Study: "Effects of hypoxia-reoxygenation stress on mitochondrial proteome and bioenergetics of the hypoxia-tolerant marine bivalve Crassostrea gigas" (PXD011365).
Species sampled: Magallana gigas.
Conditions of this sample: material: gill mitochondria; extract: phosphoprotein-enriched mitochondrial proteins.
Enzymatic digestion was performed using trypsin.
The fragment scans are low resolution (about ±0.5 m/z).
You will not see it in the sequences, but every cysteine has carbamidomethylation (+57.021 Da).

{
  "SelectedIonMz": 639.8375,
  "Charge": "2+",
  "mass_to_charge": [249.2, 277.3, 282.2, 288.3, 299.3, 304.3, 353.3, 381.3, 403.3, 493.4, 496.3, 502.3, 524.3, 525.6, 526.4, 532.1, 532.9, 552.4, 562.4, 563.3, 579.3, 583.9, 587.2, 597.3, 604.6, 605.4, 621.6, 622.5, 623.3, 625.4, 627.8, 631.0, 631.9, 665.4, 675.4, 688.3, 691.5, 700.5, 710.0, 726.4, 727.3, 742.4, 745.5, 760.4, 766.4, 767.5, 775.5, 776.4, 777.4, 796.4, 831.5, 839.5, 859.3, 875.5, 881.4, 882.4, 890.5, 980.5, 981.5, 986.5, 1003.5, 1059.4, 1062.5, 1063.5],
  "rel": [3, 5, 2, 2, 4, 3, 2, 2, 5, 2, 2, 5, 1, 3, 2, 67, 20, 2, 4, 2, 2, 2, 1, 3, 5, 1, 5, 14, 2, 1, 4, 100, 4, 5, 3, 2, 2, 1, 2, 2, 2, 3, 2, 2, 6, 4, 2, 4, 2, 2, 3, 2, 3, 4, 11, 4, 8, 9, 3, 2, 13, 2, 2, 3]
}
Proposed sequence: QGIVDTYVVER
Estimated probability: 99%
Alternatives: none in contention
Monoisotopic mass: 1277.6616 Da | Error: -0.9 ppm | Explained intensity: 41% | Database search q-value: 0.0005 | Residues whose order the peaks leave open: Q1-I3, E10-R11
Explained peaks: 631.0 [p-H2O++], 881.4 [y7], 980.5 [y8], 766.4 [y6], 502.3 [y4], 403.3 [y3], 665.4 [y5], 882.4 [y7 isotope], 299.3 [b3], 767.5 [y6 isotope], 981.5 [y8 isotope], 597.3 [b6-NH3], 304.3 [y2]